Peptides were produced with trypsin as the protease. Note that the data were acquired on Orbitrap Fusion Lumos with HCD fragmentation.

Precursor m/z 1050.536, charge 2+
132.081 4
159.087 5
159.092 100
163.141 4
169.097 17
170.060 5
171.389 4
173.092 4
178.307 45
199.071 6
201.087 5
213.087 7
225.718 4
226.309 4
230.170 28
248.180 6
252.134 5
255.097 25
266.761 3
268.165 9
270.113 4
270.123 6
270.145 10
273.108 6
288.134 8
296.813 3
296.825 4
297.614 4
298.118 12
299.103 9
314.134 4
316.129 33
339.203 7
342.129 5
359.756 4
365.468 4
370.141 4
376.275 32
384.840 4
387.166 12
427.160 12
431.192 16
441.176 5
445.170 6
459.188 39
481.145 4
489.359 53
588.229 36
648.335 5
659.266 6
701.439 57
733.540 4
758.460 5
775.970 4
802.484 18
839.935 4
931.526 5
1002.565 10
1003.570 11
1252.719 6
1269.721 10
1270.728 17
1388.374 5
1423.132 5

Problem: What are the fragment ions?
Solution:
159.092 → immonium W
169.097 → PA internal
173.092 → AT internal
201.087 → EA internal
213.087 → PD internal
230.170 → intact tag
252.134 → ATP-H2O internal
255.097 → b2-H2O
268.165 → PAV internal
270.145 → ATP internal
273.108 → b2
288.134 → EW-CO internal
298.118 → EW-H2O internal
314.134 → TPD internal
316.129 → EW internal
339.203 → PAVA internal
376.275 → y1
387.166 → WEA internal
427.160 → EWE-H2O internal
431.192 → a3
441.176 → b3-H2O
445.170 → EWE internal
459.188 → b3
489.359 → y2
588.229 → b4
659.266 → b5
701.439 → y4
802.484 → y5
931.526 → y6
1002.565 → y7
1003.570 → y7 13C
1269.721 → y10

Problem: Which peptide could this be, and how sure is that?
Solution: [Acetyl]-TEWEAATPAVAETPDIK[TMT6plex]
Conf.: 99%

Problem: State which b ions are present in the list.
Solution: b2, b3, b4 and b5.

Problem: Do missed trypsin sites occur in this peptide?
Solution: Missed cleavages: none.

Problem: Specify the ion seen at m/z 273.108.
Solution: Assignment for m/z 273.108: b2, i.e. the first 2 residues (TE), charge 1+.

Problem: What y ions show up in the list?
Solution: y1, y2, y4, y5, y6, y7 and y10.